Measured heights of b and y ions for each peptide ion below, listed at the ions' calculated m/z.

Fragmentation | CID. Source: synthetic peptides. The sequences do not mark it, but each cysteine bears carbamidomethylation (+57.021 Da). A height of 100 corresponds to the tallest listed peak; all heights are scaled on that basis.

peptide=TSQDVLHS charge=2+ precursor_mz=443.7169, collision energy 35
	189.087 -- 43 (b2)
	243.109 -- 15 (y2)
	317.146 -- 3 (b3)
	349.677 -- 73 (y6++)
	356.193 -- 31 (y3)
	391.196 -- 37 (b7++)
	393.193 -- 19 (y7++)
	432.173 -- 24 (b4)
	455.261 -- 13 (y4)
	531.241 -- 12 (b5)
	570.288 -- 61 (y5)
	644.325 -- 6 (b6)
	698.347 -- 100 (y6)
	781.384 -- 3 (b7)
	785.379 -- 6 (y7)

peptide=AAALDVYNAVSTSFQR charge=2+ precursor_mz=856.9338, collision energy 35
	303.178 -- 4 (y2)
	327.203 -- 1 (b4)
	442.230 -- 4 (b5)
	450.246 -- 13 (y3)
	537.278 -- 36 (y4)
	541.298 -- 12 (b6)
	638.326 -- 26 (y5)
	693.836 -- 2 (y12++)
	704.361 -- 13 (b7)
	725.358 -- 100 (y6)
	750.378 -- 4 (y13++)
	785.897 -- 5 (y14++)
	818.404 -- 8 (b8)
	821.415 -- 2 (y15++)
	824.426 -- 37 (y7)
	889.441 -- 16 (b9)
	895.463 -- 21 (y8)
	988.510 -- 59 (b10)
	1009.506 -- 32 (y9)
	1075.542 -- 12 (b11)
	1172.569 -- 42 (y10)
	1176.589 -- 7 (b12)
	1263.622 -- 8 (b13)
	1271.638 -- 9 (y11)
	1386.665 -- 13 (y12)
	1410.690 -- 2 (b14)
	1538.749 -- 5 (b15)

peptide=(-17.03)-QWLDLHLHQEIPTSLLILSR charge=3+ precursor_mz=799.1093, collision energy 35
	262.151 -- 3 (y2)
	375.235 -- 9 (y3)
	411.203 -- 1 (b3)
	488.319 -- 8 (y4)
	500.314 -- 21 (y9++)
	513.761 -- 1 (b8++)
	526.230 -- 4 (b4)
	556.856 -- 2 (y10++)
	577.791 -- 10 (b9++)
	601.403 -- 10 (y5)
	642.312 -- 96 (b10++)
	685.406 -- 33 (y12++)
	698.854 -- 100 (b11++)
	714.487 -- 4 (y6)
	747.380 -- 4 (b12++)
	753.936 -- 4 (y13++)
	776.373 -- 4 (b6)
	801.519 -- 1 (y7)
	810.478 -- 1 (y14++)
	841.420 -- 1 (b14++)
	879.007 -- 7 (y15++)
	889.457 -- 13 (b7)
	897.962 -- 2 (b15++)
	902.567 -- 6 (y8)
	935.549 -- 2 (y16++)
	954.504 -- 8 (b16++)
	993.063 -- 3 (y17++)
	999.620 -- 97 (y9)
	1011.046 -- 70 (b17++)
	1026.516 -- 6 (b8)
	1067.588 -- 10 (b18++)
	1112.704 -- 4 (y10)
	1241.746 -- 2 (y11)
	1283.617 -- 3 (b10)
	1396.701 -- 15 (b11)

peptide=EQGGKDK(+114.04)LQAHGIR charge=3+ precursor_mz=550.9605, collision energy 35
	175.119 -- 4 (y1)
	241.645 -- 9 (y4++)
	258.108 -- 3 (b2)
	277.164 -- 6 (y5++)
	288.203 -- 2 (y2)
	341.193 -- 5 (y6++)
	345.224 -- 24 (y3)
	397.735 -- 8 (y7++)
	429.209 -- 1 (b7++)
	482.283 -- 34 (y4)
	485.751 -- 3 (b8++)
	500.246 -- 1 (b5)
	518.804 -- 47 (y8++)
	553.320 -- 17 (y5)
	576.318 -- 29 (y9++)
	615.273 -- 4 (b6)
	640.365 -- 5 (y10++)
	653.829 -- 4 (b11++)
	668.876 -- 5 (y11++)
	681.379 -- 26 (y6)
	682.339 -- 10 (b12++)
	697.387 -- 100 (y12++)
	738.881 -- 3 (b13++)
	761.416 -- 2 (y13++)
	794.463 -- 4 (y7)
	1151.628 -- 2 (y9)

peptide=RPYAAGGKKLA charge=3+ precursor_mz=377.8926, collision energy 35
	203.139 -- 6 (y2)
	230.168 -- 5 (y4++)
	244.634 -- 5 (b4++)
	254.161 -- 18 (b2)
	258.679 -- 10 (y5++)
	280.153 -- 26 (b5++)
	287.190 -- 61 (y6++)
	308.664 -- 16 (b6++)
	322.708 -- 56 (y7++)
	331.234 -- 8 (y3)
	337.174 -- 9 (b7++)
	358.227 -- 37 (y8++)
	417.224 -- 30 (b3)
	439.758 -- 7 (y9++)
	459.329 -- 8 (y4)
	465.269 -- 29 (b9++)
	488.262 -- 100 (b4)
	516.350 -- 18 (y5)
	521.811 -- 60 (b10++)
	559.299 -- 24 (b5)
	573.372 -- 46 (y6)
	616.320 -- 6 (b6)
	644.409 -- 16 (y7)
	673.342 -- 4 (b7)
	715.446 -- 2 (y8)
	801.437 -- 4 (b8)

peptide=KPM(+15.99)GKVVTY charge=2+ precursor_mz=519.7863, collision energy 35
	182.081 -- 28 (y1)
	226.155 -- 14 (b2)
	279.657 -- 1 (b5++)
	283.129 -- 91 (y2)
	329.191 -- 2 (b6++)
	373.190 -- 9 (b3)
	378.725 -- 18 (b7++)
	382.197 -- 5 (y3)
	407.212 -- 10 (y7++)
	429.249 -- 48 (b8++)
	430.212 -- 23 (b4)
	455.739 -- 100 (y8++)
	481.266 -- 1 (y4)
	558.307 -- 11 (b5)
	609.361 -- 2 (y5)
	657.375 -- 17 (b6)
	666.382 -- 13 (y6)
	756.444 -- 93 (b7)
	813.417 -- 11 (y7)
	857.491 -- 10 (b8)
	910.470 -- 26 (y8)

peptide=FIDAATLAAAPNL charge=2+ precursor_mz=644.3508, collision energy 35
	246.145 -- 2 (y2)
	261.160 -- 2 (b2)
	343.198 -- 49 (y3)
	376.187 -- 3 (b3)
	414.235 -- 66 (y4)
	447.224 -- 2 (b4)
	485.272 -- 24 (y5)
	518.261 -- 13 (b5)
	556.309 -- 100 (y6)
	619.309 -- 22 (b6)
	669.393 -- 11 (y7)
	732.393 -- 66 (b7)
	770.441 -- 20 (y8)
	803.430 -- 33 (b8)
	841.478 -- 3 (y9)
	874.467 -- 69 (b9)
	912.515 -- 3 (y10)
	945.504 -- 38 (b10)
	1027.542 -- 4 (y11)
	1042.557 -- 3 (b11)
	1156.600 -- 3 (b12)

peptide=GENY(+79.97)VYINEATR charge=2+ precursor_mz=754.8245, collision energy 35
	276.167 -- 8 (y2)
	301.114 -- 2 (b3)
	347.204 -- 9 (y3)
	476.246 -- 14 (y4)
	544.144 -- 28 (b4)
	590.289 -- 74 (y5)
	604.771 -- 2 (y9++)
	643.212 -- 45 (b5)
	661.792 -- 28 (y10++)
	703.373 -- 49 (y6)
	726.314 -- 19 (y11++)
	806.276 -- 24 (b6)
	866.437 -- 100 (y7)
	919.360 -- 42 (b7)
	965.505 -- 40 (y8)
	1033.403 -- 8 (b8)
	1162.445 -- 8 (b9)
	1208.535 -- 6 (y9)
	1233.482 -- 12 (b10)
	1322.578 -- 1 (y10)
	1334.530 -- 5 (b11)

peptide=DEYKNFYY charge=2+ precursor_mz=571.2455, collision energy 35
	182.081 -- 20 (y1)
	245.077 -- 12 (b2)
	345.145 -- 13 (y2)
	399.177 -- 2 (b6++)
	408.140 -- 5 (b3)
	449.211 -- 4 (y6++)
	480.709 -- 24 (b7++)
	492.213 -- 4 (y3)
	513.732 -- 6 (y7++)
	536.235 -- 7 (b4)
	606.256 -- 3 (y4)
	650.278 -- 3 (b5)
	734.351 -- 14 (y5)
	797.346 -- 46 (b6)
	897.414 -- 34 (y6)
	960.410 -- 100 (b7)

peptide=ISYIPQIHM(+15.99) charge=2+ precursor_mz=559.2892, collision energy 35
	201.123 -- 3 (b2)
	303.112 -- 2 (y2)
	321.157 -- 3 (y5++)
	364.187 -- 18 (b3)
	416.196 -- 1 (y3)
	459.231 -- 8 (y7++)
	477.271 -- 28 (b4)
	502.747 -- 2 (y8++)
	544.255 -- 2 (y4)
	641.308 -- 100 (y5)
	754.392 -- 9 (y6)
	815.466 -- 2 (b7)
	917.455 -- 11 (y7)
	952.525 -- 1 (b8)
	1004.487 -- 2 (y8)